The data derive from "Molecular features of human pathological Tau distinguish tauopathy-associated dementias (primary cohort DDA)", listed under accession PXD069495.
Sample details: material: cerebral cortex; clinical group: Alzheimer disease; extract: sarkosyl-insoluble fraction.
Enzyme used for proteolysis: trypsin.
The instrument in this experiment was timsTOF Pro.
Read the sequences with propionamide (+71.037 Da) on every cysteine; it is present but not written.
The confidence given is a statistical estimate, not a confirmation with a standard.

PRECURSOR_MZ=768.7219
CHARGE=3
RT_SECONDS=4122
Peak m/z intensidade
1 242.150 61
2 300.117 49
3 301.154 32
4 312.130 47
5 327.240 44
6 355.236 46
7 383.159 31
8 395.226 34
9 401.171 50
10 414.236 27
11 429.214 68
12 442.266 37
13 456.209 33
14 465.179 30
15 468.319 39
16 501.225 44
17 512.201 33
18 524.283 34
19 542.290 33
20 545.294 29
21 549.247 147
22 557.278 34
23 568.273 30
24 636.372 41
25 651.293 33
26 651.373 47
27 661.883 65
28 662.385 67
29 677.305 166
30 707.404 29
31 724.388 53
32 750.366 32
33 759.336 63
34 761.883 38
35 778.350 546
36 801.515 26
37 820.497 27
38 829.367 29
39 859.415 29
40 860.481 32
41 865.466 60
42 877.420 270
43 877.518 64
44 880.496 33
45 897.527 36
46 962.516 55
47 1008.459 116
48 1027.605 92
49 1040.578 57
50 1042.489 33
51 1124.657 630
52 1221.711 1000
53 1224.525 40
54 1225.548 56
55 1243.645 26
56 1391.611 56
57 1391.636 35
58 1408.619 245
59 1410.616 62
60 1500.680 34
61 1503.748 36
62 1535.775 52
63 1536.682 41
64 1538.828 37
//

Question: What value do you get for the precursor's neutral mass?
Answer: The calculation (m/z − 1.00728) × 3 returns 2303.144 Da.

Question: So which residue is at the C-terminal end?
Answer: R = arginine.

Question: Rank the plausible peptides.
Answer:
- GALILSNVQPSDTMVTQCEAR | very strong, 99%

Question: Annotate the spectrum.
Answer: y6 at 778.350, y7 at 877.420, y12 at 1408.619, y5 at 677.305, y4 at 549.247, y8 at 1008.459, b3 at 242.150, int PSD at 300.117, b4 at 355.236, a4 at 327.240, y13 at 1536.682, y10 at 1224.525, b5 at 468.319, y7-H2O at 859.415, int LSNV at 414.236